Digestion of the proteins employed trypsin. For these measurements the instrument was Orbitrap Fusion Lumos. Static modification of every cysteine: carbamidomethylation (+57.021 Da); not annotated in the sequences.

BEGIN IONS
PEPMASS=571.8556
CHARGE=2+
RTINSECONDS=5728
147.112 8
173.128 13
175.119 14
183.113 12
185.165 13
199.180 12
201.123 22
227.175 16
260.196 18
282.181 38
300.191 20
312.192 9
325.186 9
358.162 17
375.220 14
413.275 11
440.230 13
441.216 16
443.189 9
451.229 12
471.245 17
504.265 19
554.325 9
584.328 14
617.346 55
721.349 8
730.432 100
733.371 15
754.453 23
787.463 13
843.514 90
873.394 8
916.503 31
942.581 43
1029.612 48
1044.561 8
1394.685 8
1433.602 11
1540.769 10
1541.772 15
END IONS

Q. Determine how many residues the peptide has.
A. Residues: 10.

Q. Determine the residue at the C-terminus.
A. It is lysine (K).

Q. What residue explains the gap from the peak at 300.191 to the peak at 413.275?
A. The gap amounts to 113.084; the matching residue is leucine or isoleucine (L/I) at residue mass 113.084.

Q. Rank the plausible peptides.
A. LSVIILEDLK
Conf.: near certain, 99%

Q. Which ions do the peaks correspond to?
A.
147.112: y1
173.128: a2
183.113: b2-H2O
199.180: internal-II-CO
201.123: b2
227.175: internal-II
260.196: y2
282.181: b3-H2O
300.191: b3
358.162: internal-LED
375.220: y3
413.275: b4
471.245: internal-ILED
504.265: y4
617.346: y5
730.432: y6
843.514: y7
942.581: y8
1029.612: y9

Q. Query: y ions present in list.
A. y1, y2, y3, y4, y5, y6, y7, y8 and y9.

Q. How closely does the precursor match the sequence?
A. Computed m/z 571.8552, giving +0.7 ppm error.